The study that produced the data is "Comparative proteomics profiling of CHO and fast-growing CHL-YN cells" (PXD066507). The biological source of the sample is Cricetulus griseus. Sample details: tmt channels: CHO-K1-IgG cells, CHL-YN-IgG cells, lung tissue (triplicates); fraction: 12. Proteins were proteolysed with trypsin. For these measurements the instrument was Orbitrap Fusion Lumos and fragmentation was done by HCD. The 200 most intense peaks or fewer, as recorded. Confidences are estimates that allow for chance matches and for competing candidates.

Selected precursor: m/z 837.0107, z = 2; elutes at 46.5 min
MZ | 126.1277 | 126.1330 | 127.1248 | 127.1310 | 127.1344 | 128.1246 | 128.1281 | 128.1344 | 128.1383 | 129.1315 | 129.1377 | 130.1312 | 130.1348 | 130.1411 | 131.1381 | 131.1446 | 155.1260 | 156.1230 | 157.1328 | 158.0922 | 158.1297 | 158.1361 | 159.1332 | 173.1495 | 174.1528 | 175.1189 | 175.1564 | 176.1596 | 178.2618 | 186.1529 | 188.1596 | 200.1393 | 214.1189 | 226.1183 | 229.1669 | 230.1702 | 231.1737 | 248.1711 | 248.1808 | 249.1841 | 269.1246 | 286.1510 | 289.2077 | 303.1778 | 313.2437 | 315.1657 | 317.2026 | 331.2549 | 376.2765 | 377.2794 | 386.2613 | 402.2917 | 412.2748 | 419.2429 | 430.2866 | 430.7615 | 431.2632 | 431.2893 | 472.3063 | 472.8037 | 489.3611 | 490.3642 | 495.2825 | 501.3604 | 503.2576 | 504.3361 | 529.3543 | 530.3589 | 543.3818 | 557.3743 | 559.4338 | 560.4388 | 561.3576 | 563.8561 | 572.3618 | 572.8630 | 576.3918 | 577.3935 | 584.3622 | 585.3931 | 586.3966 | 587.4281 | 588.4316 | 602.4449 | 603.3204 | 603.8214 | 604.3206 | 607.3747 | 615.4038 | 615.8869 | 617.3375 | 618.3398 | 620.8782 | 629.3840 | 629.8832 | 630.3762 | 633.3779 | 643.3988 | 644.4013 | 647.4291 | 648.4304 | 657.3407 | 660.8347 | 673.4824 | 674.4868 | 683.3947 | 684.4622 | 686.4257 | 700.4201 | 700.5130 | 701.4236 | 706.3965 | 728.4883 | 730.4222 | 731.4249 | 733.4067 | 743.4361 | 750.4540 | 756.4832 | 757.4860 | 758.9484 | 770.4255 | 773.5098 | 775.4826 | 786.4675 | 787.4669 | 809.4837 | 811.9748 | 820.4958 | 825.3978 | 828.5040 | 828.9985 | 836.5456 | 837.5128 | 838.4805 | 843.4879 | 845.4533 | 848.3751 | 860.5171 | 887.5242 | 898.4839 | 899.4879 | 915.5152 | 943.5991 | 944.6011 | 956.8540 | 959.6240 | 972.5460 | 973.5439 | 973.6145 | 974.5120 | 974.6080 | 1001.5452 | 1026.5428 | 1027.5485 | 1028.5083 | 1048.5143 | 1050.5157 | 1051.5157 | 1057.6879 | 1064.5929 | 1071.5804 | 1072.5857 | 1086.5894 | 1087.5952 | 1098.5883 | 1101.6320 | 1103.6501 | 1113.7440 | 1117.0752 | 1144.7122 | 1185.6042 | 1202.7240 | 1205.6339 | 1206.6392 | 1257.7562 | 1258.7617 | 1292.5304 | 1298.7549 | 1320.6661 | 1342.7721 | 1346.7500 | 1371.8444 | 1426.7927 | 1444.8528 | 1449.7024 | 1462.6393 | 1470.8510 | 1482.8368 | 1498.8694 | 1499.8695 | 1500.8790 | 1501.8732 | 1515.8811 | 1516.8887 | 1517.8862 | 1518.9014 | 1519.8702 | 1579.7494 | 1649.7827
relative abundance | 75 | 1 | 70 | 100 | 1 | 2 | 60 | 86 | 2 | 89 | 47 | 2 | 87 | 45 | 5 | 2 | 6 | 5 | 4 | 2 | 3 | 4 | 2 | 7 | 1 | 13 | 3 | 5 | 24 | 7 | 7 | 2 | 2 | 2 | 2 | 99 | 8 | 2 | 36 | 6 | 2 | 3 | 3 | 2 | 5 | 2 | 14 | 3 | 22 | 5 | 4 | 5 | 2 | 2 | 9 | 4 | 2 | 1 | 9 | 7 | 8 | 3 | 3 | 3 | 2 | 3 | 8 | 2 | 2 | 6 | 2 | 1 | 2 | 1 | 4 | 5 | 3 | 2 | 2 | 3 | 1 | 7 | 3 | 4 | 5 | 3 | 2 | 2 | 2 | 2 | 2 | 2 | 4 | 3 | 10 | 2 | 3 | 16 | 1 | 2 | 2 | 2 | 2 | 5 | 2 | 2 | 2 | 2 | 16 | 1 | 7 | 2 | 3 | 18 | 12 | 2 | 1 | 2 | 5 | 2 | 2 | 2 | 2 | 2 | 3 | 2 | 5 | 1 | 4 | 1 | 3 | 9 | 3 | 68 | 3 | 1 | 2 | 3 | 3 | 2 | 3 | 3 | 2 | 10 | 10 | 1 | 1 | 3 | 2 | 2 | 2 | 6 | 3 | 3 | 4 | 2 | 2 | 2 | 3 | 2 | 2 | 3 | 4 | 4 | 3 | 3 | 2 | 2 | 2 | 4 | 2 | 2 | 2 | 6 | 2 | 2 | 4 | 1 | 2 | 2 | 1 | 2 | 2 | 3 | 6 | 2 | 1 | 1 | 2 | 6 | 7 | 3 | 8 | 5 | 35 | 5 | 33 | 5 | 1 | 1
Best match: [TMT6plex]-K[TMT6plex]LQDLSNIQR (confidence 0.90)
Molecular formula: C67[13C]8H131N19[15N]2O21
Theoretical neutral mass: 1672.0037 Da
Precursor error: +1.9 ppm
Intensity explained: 55%
Cleavages seen: 9 of 9
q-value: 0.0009
From protein: PZP, alpha-2-macroglobulin like (LOC100761806, A0A8C2MXY6)
Species: Cricetulus griseus
Identified fragments: 175.1189 (y1); 303.1778 (y2); 617.3375 (y5); 730.4222 (y6); 845.4533 (y7); 1086.5894 (y9); 587.4281 (b1); 700.5130 (b2); 943.5991 (b4); 572.3618 (b6^2+); 1257.7562 (b7); 629.3840 (b7^2+); 158.0922 (y1-NH3); 286.1510 (y2-NH3); 559.4338 (a1); 828.5040 (precursor-NH3^2+); 230.1702 (tag ion); 126.1277 (reporter ion); 126.1330 (reporter ion); 127.1248 (reporter ion); 127.1310 (reporter ion); 127.1344 (reporter ion); 128.1246 (reporter ion); 128.1281 (reporter ion); 128.1344 (reporter ion); 128.1383 (reporter ion); 129.1315 (reporter ion); 129.1377 (reporter ion); 130.1312 (reporter ion); 130.1348 (reporter ion); 130.1411 (reporter ion); 131.1381 (reporter ion); 131.1446 (reporter ion); 231.1737 (tag ion 13C); 560.4388 (a1 13C); 572.8630 (b6^2+ 13C); 588.4316 (b1 13C); 731.4249 (y6 13C); 944.6011 (b4 13C); 1087.5952 (y9 13C)